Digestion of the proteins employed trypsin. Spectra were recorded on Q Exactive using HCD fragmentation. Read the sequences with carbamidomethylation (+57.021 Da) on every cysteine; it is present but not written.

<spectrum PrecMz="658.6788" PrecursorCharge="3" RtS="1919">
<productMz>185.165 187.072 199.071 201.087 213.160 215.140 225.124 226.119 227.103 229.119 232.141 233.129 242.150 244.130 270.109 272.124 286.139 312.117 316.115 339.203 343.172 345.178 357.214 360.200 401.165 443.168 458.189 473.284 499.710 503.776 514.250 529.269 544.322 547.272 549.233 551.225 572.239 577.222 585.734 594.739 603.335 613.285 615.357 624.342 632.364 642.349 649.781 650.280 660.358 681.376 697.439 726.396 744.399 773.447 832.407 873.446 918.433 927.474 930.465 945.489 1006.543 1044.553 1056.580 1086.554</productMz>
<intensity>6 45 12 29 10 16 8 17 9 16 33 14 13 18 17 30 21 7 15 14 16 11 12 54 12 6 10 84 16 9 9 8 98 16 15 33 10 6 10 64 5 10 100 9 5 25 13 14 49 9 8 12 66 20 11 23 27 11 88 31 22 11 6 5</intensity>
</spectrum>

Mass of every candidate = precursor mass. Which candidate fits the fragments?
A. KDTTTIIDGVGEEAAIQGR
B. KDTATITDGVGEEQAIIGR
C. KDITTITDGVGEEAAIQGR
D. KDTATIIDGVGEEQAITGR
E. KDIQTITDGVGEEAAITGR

Best fit: A
b and y ion matches: 16 for A, 3 for B, 14 for C, 3 for D and 3 for E.

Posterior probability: 99%
Assignments: 187.07 int. GE, 201.09 int. EA, 215.14 int. TI, 226.12 b2-H2O, 227.10 b2-NH3, 229.12 int. ID, 232.14 y2, 242.15 int. IQ, 244.13 b2, 272.12 int. DGV, 286.14 int. IDG, 316.12 int. GEE, 343.17 y3-NH3, 345.18 b3, 360.20 y3, 401.17 int. EEAA, 473.28 y4, 529.27 b5-H2O, 544.32 y5, 547.27 b5, 615.36 y6, 632.36 a6, 642.35 b6-H2O, 660.36 b6, 726.40 y7-H2O, 744.40 y7, 773.45 b7, 873.45 y8, 927.47 b9-H2O, 930.47 y9, 945.49 b9, 1044.55 b10, 1086.55 y11